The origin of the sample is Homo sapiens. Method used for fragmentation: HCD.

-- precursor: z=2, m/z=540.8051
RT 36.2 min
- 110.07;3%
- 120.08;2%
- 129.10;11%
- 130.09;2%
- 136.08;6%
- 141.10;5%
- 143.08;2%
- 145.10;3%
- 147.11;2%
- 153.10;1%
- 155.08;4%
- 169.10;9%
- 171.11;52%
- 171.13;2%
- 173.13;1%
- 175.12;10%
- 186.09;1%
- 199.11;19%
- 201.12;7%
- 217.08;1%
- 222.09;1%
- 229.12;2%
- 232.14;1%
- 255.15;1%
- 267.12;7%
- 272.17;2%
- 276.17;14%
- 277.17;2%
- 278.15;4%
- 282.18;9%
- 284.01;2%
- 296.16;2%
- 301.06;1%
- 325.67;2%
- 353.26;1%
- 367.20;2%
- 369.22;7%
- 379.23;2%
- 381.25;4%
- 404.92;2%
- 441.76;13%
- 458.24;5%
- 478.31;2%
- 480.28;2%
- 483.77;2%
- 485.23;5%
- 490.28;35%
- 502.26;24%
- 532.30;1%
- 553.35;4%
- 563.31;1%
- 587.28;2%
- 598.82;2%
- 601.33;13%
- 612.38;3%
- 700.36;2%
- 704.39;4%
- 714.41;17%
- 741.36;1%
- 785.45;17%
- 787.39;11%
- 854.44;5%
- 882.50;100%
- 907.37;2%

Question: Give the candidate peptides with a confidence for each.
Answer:
* TPPALVPETR [99%]

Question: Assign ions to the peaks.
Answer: 141.10 is int PA-CO | 169.10 is int PA | 171.11 is a2 | 175.12 is y1 | 199.11 is b2 | 276.17 is y2 | 278.15 is b3-H2O | 282.18 is int PAL | 296.16 is b3 | 367.20 is b4 | 379.23 is int PPAL | 381.25 is int PALV | 441.76 is y8^2+ | 478.31 is int PPALV | 480.28 is b5 | 485.23 is y4-NH3 | 490.28 is y9^2+ | 502.26 is y4 | 601.33 is y5 | 714.41 is y6 | 785.45 is y7 | 882.50 is y8